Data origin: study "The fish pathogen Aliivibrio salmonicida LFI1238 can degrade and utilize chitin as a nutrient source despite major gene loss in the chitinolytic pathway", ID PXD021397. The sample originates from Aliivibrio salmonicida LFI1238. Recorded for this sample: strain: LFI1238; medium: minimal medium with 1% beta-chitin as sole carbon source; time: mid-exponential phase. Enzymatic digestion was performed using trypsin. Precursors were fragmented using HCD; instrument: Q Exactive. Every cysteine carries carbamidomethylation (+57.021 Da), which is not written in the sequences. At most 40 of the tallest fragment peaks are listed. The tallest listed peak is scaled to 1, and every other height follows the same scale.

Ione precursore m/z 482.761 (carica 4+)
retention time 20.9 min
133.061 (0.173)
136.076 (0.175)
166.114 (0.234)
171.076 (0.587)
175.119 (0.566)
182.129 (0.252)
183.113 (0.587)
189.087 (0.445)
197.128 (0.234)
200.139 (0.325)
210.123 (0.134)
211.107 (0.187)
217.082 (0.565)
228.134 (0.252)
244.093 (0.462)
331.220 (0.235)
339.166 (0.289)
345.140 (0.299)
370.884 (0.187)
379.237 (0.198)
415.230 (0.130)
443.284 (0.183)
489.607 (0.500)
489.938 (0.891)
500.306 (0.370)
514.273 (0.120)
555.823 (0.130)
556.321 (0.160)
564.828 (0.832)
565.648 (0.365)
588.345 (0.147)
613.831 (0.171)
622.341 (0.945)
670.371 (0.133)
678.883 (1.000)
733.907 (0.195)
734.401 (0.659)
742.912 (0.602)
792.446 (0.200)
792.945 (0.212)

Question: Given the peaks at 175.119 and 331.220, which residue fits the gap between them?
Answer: The gap equals 156.101 and corresponds to arginine (R), which has a residue mass of 156.101.

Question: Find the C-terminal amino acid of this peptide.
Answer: Arginine, symbol R.

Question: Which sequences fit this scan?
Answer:
- TDQVQLDENKLIAERR | high

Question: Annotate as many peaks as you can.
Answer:
ion	m/z
y2²⁺	166.114
y1	175.119
a2	189.087
int QV-CO	200.139
b2	217.082
int QV	228.134
int DQ	244.093
y2	331.220
b3	345.140
y6²⁺	379.237
y10³⁺	415.230
y7²⁺	443.284
y8²⁺	500.306
y4-NH3	514.273
y9-H2O²⁺	555.823
y9-H2O²⁺ isotope	556.321
y9²⁺	564.828
y10-NH3²⁺	613.831
y10²⁺	622.341
y11-NH3²⁺	670.371
y11²⁺	678.883
y12-H2O²⁺	733.907
y12-NH3²⁺	734.401
y12²⁺	742.912
y13²⁺	792.446
y13²⁺ isotope	792.945

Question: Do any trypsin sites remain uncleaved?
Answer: 2, namely after K10 and R15.

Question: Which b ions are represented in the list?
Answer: b2 and b3.

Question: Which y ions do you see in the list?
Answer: y1, y2, y6, y7, y8, y9, y10, y11, y12 and y13.